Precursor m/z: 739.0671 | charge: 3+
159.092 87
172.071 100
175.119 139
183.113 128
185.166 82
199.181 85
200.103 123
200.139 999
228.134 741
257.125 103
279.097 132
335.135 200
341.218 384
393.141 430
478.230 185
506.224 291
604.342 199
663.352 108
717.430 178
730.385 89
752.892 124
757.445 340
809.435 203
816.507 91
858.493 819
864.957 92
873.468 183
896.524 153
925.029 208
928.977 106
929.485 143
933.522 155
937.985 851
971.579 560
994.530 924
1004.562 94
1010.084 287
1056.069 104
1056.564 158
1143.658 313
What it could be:
* NLIEQLEQDKGMVIAETKR: very strong
Calculated mass: 2214.1678 Da
Cleavages seen: 9 of 18
Protein: Golgin subfamily A member 4 (GOLGA4, Q13439)
Location: 353-371
Residues the ladder does not order: N1-L2, E7-K10, G11-V13, A15-K18
Matched peaks:
y1 175.12
a2 200.14
b2 228.13
b3 341.22
y5 604.34
y17^3+ 663.35
y6 717.43
y13^2+ 752.89
y14^2+ 809.44
y15-NH3^2+ 864.96
y15^2+ 873.47
y16-H2O^2+ 928.98
y16-H2O^2+ M+1 929.49
y16^2+ 937.99
y17^2+ 994.53
y9 1004.56
Probable co-eluting peptide: YDNLITPVVDSLK (2+), giving b2 279.10, b3 393.14, b4 506.22, y7 757.45, y8 858.49, y9 971.58

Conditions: The sample is from Homo sapiens. Dissociation method: HCD.